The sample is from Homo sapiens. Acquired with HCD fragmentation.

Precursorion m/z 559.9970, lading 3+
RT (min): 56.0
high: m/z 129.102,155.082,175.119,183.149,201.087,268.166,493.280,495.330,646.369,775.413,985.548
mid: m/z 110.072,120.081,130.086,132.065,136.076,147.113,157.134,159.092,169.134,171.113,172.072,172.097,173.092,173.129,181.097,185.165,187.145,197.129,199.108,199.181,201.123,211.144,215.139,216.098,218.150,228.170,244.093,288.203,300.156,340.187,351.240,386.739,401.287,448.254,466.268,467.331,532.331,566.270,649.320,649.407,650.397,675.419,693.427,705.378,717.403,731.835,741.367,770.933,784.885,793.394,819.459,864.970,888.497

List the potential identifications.
KVPGLPTPIENMILR
Chance of being right: 99%

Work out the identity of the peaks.
175.119 (y1), 211.144 (b2-NH3), 228.170 (b2), 268.166 (internal PGL), 288.203 (y2), 340.187 (internal PIE), 386.739 (b8-H2O++), 401.287 (y3), 466.268 (internal PGLPT), 467.331 (a5), 493.280 (y8++), 495.330 (b5), 532.331 (y4), 646.369 (y5), 675.419 (b7-H2O), 693.427 (b7), 775.413 (y6), 888.497 (y7), 985.548 (y8)

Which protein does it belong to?
Pre-mRNA-processing-splicing factor 8 (PRPF8, Q6P2Q9), residues 727 to 741.

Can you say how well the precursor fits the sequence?
Calculation gives m/z 559.9955, hence an error of +2.6 ppm.

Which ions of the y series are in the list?
y1, y2, y3, y4, y5, y6, y7 and y8.